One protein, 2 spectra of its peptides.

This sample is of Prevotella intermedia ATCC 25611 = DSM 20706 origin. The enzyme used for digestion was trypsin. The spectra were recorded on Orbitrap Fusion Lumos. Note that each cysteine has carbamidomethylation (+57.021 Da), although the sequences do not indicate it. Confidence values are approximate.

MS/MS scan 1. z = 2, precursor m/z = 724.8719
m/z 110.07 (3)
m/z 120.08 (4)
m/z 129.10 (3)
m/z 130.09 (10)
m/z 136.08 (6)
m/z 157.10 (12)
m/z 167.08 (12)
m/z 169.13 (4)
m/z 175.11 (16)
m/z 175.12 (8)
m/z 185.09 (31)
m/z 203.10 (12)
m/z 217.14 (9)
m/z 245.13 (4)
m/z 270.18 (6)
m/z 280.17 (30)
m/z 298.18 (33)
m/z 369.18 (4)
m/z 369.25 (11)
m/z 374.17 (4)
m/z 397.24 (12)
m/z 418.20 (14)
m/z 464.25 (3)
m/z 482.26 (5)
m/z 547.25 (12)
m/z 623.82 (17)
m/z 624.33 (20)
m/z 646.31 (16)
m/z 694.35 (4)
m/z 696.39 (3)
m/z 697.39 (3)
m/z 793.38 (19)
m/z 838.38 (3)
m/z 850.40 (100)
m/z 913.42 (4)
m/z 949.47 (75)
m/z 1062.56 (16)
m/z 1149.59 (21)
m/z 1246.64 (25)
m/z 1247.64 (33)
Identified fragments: 175.12 -> y1 | 418.20 -> y4 | 547.25 -> y5 | 646.31 -> y6 | 793.38 -> y7 | 850.40 -> y8 | 949.47 -> y9 | 1062.56 -> y10 | 1149.59 -> y11 | 1246.64 -> y12 | 623.82 -> y12++ | 203.10 -> b2 | 185.09 -> b2-H2O | 369.18 -> b4-H2O | 482.26 -> b5-H2O | 175.11 -> a2 | 129.10 -> int VG-CO | 157.10 -> int VG | 270.18 -> int IVG | 280.17 -> int PSI-H2O | 298.18 -> int PSI | 397.24 -> int PSIV | 120.08 -> immonium F | 624.33 -> y12++ 13C | 1247.64 -> y12 13C
Candidates:
1. TTPSIVGFVEGGER	99%

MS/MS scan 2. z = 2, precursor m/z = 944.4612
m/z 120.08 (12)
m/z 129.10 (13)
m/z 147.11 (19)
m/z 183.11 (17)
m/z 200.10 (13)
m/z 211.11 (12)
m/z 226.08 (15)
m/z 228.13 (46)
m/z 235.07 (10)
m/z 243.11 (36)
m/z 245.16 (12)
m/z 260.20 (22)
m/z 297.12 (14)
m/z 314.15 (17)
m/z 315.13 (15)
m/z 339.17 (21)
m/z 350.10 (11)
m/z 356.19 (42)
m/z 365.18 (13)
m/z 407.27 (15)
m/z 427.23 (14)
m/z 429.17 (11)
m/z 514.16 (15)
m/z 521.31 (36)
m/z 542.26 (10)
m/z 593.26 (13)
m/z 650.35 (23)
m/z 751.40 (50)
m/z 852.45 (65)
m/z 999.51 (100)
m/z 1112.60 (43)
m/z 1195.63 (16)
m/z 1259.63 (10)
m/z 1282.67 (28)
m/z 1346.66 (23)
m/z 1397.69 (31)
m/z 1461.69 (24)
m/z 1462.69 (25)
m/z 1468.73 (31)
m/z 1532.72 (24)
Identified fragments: 147.11 -> y1 | 260.20 -> y2 | 407.27 -> y3 | 521.31 -> y4 | 650.35 -> y5 | 751.40 -> y6 | 852.45 -> y7 | 999.51 -> y8 | 1112.60 -> y9 | 1259.63 -> y10 | 1346.66 -> y11 | 1461.69 -> y12 | 1532.72 -> y13 | 228.13 -> b2 | 356.19 -> b3 | 427.23 -> b4 | 542.26 -> b5 | 129.10 -> y1-H2O | 1195.63 -> y10-CH4SO | 1282.67 -> y11-CH4SO | 1397.69 -> y12-CH4SO | 1468.73 -> y13-CH4SO | 211.11 -> b2-NH3 | 339.17 -> b3-NH3 | 200.10 -> int QA | 235.07 -> int SM(ox) | 243.11 -> int NQ | 314.15 -> int NQA | 315.13 -> int QAD | 350.10 -> int DSM(ox) | 429.17 -> int NQAD | 120.08 -> immonium F | 1462.69 -> y12 13C
Candidates:
1. LNQADSM(ox)IFTTENFLK	99%

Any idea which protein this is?
Chaperone protein DnaK (dnaK, A0A2G8I9B2).

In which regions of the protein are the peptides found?
TTPSIVGFVEGGER (35-48), LNQADSMIFTTENFLK (531-546).

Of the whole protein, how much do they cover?
30 of 633 residues, which is 5%.